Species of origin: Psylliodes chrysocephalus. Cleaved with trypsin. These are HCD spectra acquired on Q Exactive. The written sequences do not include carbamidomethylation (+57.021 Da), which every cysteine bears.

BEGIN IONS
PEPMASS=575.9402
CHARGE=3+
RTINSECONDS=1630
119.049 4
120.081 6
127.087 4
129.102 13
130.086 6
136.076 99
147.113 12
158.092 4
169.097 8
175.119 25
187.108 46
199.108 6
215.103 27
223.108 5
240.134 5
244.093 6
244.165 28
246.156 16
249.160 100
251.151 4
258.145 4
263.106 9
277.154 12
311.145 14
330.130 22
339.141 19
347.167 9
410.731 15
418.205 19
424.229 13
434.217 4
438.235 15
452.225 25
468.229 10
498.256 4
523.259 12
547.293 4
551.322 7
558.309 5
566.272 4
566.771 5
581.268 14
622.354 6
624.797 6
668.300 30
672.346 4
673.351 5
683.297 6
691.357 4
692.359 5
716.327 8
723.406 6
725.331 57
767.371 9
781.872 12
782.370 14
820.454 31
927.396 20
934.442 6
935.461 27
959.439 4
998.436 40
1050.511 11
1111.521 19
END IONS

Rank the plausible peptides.
YIGSGHLACVSYAGDR - 0.99

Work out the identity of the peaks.
136.076 → imm Y
158.092 → y1-NH3
169.097 → internal VS-H2O
175.119 → y1
187.108 → internal VS
240.134 → internal IGS-H2O
244.093 → internal AGD
249.160 → a2
251.151 → internal HL
258.145 → internal IGS
277.154 → b2
339.141 → internal GSGH
347.167 → y3
418.205 → y4
581.268 → y5
624.797 → y11++
668.300 → y6
716.327 → y14-H2O++
725.331 → y14++
767.371 → y7
781.872 → y15++
782.370 → y15++ M+1
927.396 → y8
959.439 → b9
998.436 → y9
1111.521 → y10